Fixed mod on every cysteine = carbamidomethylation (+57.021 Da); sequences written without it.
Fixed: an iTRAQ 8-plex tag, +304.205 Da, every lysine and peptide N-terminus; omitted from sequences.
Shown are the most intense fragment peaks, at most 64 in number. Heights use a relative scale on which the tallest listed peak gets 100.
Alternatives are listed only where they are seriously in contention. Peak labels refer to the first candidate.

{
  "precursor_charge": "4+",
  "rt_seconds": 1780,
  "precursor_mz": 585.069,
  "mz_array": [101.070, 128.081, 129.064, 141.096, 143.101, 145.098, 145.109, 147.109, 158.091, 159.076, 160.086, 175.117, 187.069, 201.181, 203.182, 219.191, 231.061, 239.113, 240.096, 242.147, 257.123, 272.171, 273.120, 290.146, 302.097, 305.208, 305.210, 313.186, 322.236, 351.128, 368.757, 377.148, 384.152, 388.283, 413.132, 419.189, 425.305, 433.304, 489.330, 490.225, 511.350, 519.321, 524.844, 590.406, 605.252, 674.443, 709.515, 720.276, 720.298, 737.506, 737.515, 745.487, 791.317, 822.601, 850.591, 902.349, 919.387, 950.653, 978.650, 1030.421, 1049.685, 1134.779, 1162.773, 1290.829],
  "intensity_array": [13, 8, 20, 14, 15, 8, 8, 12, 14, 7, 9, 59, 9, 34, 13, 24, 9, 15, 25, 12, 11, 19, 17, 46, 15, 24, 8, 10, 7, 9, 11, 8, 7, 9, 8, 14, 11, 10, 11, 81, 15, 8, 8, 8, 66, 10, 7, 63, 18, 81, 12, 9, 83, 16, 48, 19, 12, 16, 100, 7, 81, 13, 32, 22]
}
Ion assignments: 175.117 y1 +R, 290.146 y2 +D, 419.189 y3 +E, 490.225 y4 +A, 605.252 y5 +D, 720.276 y6 +D, 791.317 y7 +A, 919.387 y8 +Q, 737.515 b1 +K, 850.591 b2 +I, 978.650 b3 +Q, 1049.685 b4 +A, 1162.773 b5 +L, 1290.829 b6 +Q, 158.091 y1-NH3, 273.120 y2-NH3, 902.349 y8-NH3, 1030.421 y9-NH3, 709.515 a1, 822.601 a2, 950.653 a3, 1134.779 a5, 159.076 internal AD-CO, 187.069 internal AD, 231.061 internal DD, 242.147 internal IQ, 257.123 internal QQ, 302.097 internal ADD, 313.186 internal IQA, 101.070 Imm-Q, 305.210 cleaved tag
Proposed sequence: KIQALQQQADDAEDR
Confidence: almost certain
Modifications: only the fixed ones
Chemical formula: C84[13C]14H165N29[15N]2O34
Intensity explained: 65%
Cleavages seen: 14 of 14
Taxon: Mus musculus

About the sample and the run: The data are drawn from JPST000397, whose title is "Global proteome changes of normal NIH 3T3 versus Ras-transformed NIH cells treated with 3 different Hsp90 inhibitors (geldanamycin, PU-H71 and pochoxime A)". This sample is of Mus musculus origin. Recorded for this sample: material: cultured fibroblast cells; time: 24 h treatment; medium: DMEM with 10% fetal bovine serum; mixed in run: normal NIH-3T3 and Ras-transformed NIH-3T3 cells treated with vehicle (DMSO), geldanamycin, PU-H71 or pochoxime A. Proteolysis: trypsin. Acquired on TripleTOF 5600.